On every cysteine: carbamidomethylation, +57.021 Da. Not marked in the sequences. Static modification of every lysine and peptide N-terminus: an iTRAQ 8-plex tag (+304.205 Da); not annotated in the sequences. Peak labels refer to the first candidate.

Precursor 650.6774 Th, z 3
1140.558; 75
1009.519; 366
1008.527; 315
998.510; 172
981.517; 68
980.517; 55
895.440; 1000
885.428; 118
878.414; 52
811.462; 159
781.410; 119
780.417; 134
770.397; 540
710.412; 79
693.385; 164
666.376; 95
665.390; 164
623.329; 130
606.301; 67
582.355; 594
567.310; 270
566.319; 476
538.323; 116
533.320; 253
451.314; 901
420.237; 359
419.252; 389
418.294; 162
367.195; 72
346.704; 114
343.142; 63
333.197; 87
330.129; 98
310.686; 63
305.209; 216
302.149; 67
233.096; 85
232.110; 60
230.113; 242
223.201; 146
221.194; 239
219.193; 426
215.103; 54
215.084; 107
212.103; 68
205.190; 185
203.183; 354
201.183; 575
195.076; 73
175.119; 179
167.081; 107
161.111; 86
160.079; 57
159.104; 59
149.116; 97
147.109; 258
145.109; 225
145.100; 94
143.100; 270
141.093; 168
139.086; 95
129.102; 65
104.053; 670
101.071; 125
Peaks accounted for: 101.071: imm(Q), 104.053: imm(M), 305.209: tag ion, 330.129: internal VDD, 419.252: b1, 451.314: y1, 538.323: a2, 566.319: b2, 582.355: y2, 665.390: b3, 693.385: y3-NH3, 710.412: y3, 780.417: b4, 811.462: y4, 878.414: b5-NH3, 895.440: b5, 1008.527: b6
Proposed peptide: NFVDDLMTQMK
Confidence in the match: 0.99
Modifications: only the fixed ones
Elemental formula: C71[13C]14H140N20[15N]2O25S2
Calculated monoisotopic mass: 1949.0212 Da
Mass error: -5.5 ppm
From protein: Phasin family protein (MAE_54370, B0JGJ3)
Location: 45-55
Protein's organism: Microcystis aeruginosa
Observed mass: 1949.010 Da

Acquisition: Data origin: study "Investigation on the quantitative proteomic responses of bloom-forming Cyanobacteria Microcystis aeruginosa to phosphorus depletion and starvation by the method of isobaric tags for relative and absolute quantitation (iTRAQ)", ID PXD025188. Organism of origin: Microcystis aeruginosa. Sample conditions: strain: FACHB-905; material: cells; medium: BG-11 with varied phosphorus; time: 7 days; mixed conditions: phosphorus 5.4 mg/L (2 replicates), 0.054 mg/L (3 replicates), 0 mg/L (3 replicates); fraction: SCX fraction 5. Digest: trypsin. Data were collected with HCD fragmentation on Q Exactive HF.